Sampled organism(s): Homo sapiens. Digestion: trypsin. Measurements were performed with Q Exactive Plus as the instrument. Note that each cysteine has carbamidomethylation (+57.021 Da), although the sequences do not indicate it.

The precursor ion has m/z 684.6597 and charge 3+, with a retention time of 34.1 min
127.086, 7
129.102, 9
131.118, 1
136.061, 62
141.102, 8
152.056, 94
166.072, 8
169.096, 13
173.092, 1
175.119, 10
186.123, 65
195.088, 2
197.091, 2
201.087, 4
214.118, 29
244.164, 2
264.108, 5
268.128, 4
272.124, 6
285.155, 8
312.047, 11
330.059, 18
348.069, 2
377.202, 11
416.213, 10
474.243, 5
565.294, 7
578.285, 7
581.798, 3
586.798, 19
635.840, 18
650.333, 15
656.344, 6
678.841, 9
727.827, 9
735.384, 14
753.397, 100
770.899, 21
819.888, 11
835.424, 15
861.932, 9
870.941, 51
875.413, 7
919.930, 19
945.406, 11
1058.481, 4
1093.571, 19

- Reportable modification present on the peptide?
  Yes, the peptide carries phosphorylation on S9.

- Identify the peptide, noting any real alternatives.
  NVAEALGHS[Phospho]PKDPGGGGGPVR (firm, 99%)

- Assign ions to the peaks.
  m/z 173.092: int. AE-28
m/z 175.119: y(1)
m/z 186.123: y(3)^2
m/z 195.088: int. GH
m/z 197.091: b(2)-17
m/z 201.087: int. AE
m/z 214.118: b(2)
m/z 268.128: b(3)-17
m/z 272.124: int. AEA
m/z 285.155: b(3)
m/z 377.202: y(9)^2
m/z 581.798: y(13)-98^2
m/z 650.333: y(14)-98^2
m/z 656.344: y(8)
m/z 678.841: y(15)-98^2
m/z 727.827: y(15)^2
m/z 735.384: y(16)-98^2
m/z 753.397: y(9)
m/z 770.899: y(17)-98^2
m/z 819.888: y(17)^2
m/z 835.424: y(18)-98^2
m/z 870.941: y(19)-98^2
m/z 919.930: y(19)^2
m/z 1093.571: y(12)

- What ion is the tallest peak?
  The peak at m/z 753.397 is assigned to y(9), which represents the last 9 residues (PGGGGGPVR), charge 1+.

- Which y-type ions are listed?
  y1, y3, y8, y9, y12, y15, y17 and y19.